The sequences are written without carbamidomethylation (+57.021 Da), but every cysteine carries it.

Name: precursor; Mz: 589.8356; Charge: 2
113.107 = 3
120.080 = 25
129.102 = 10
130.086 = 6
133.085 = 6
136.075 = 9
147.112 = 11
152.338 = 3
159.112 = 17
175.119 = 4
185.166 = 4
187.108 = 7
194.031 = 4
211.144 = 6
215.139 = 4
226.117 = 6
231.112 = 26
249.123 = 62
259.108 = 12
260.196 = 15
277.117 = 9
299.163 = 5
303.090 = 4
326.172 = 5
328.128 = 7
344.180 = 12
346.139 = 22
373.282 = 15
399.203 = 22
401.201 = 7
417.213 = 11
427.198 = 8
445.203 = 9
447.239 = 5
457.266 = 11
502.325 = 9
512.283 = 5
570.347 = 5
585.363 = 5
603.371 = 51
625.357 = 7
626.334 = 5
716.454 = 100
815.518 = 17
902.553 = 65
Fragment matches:
- 147.112: y1+
- 260.196: y2+
- 373.282: y3+
- 502.325: y4+
- 603.371: y5+
- 716.454: y6+
- 815.518: y7+
- 902.553: y8+
- 277.117: b2+
- 129.102: y1-H2O+
- 130.086: y1-NH3+
- 585.363: y5-H2O+
- 259.108: b2-H2O+
- 346.139: b3-H2O+
- 445.203: b4-H2O+
- 249.123: a2+
- 159.112: SV-CO internal
- 187.108: SV internal
- 215.139: LT internal
- 326.172: LTE-H2O internal
- 344.180: LTE internal
- 457.266: LTEL internal
- 120.080: imm(F)
Best candidate: EFSVLTELLK
Confidence: secure, 99%
Monoisotopic mass: 1177.6594 Da | Mass error: -2.4 ppm | Protein's organism: Homo sapiens | Precursor neutral mass: 1177.657 Da

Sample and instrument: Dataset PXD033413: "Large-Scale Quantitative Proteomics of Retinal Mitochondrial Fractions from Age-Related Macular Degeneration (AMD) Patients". Sample source (organism): Homo sapiens. The sample: material: retinal pigment epithelium, organelle-enriched fraction; clinical group: early AMD (Minnesota Grading System stage 2). The protease here was trypsin. The mass spectrometer was Orbitrap Fusion Lumos.